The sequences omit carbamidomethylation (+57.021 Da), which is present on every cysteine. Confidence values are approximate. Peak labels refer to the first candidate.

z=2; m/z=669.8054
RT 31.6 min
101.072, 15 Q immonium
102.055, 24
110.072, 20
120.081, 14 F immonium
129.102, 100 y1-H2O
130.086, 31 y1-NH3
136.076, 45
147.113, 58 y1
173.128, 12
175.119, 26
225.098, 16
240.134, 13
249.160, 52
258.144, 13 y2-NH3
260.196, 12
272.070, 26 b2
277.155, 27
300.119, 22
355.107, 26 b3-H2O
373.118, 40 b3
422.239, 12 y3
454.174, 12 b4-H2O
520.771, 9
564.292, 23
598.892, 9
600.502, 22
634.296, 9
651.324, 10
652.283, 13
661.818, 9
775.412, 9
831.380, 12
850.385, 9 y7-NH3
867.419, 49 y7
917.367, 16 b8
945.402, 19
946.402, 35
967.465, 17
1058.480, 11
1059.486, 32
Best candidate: CQ[Ammonia-loss]TVSKDDFQK (confidence 0.75)

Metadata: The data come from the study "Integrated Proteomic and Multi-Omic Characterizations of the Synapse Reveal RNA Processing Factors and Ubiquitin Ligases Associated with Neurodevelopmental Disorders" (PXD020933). Species listed for the study: Homo sapiens and Mus musculus. PSD fractionation (sucrose/Triton/deoxycholate) or antibody immunoprecipitation from cortex lysate; SDS-PAGE, gel slices trypsin-digested, peptides extracted, stage-tip desalting; nanoLC (EASY-nLC1200) on Q Exactive Plus Orbitrap. Sample details: strain: hiPSC-derived induced neurons; material: induced neurons; time: 3 weeks; extract: postsynaptic density fraction. The digest was prepared with trypsin. Tandem mass spectra were obtained by HCD.